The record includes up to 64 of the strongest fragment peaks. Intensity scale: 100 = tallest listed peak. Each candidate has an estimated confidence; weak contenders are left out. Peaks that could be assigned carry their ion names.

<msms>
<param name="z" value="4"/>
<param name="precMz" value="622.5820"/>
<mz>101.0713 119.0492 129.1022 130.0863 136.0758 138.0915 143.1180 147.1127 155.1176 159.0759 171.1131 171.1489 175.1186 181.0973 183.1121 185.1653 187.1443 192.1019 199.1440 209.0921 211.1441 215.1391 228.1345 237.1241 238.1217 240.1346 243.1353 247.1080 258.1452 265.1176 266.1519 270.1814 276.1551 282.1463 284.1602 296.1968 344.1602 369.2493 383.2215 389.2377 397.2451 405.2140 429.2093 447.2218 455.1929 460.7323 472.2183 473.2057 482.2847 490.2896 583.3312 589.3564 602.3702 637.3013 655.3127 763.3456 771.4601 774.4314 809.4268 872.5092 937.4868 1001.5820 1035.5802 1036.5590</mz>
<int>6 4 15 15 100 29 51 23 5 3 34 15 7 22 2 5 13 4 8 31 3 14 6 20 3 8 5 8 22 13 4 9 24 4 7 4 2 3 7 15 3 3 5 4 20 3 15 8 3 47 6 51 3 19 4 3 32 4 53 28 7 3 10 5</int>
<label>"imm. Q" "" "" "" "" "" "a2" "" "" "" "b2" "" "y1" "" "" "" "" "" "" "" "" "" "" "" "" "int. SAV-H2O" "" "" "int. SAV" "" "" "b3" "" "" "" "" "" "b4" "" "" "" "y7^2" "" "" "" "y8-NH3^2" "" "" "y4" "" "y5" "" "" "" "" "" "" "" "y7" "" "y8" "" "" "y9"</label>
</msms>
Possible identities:
* AVVVMDSDHIILSAVQPETVAHR [90%]
Modified residues: none; Elemental formula: C108H179N31O34S; Monoisotopic mass: 2486.2951 Da; Matched intensity: 24%; Cleavages seen: 9 of 22; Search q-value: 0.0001; Taxon: Bacillus subtilis; Observed mass: 2486.299 Da

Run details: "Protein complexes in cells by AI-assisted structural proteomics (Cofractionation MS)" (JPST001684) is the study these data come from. The sample is from Bacillus subtilis subsp. subtilis str. 168. Recorded for this sample: strain: 168. Enzymatic digestion was performed using trypsin. Acquired on Q Exactive.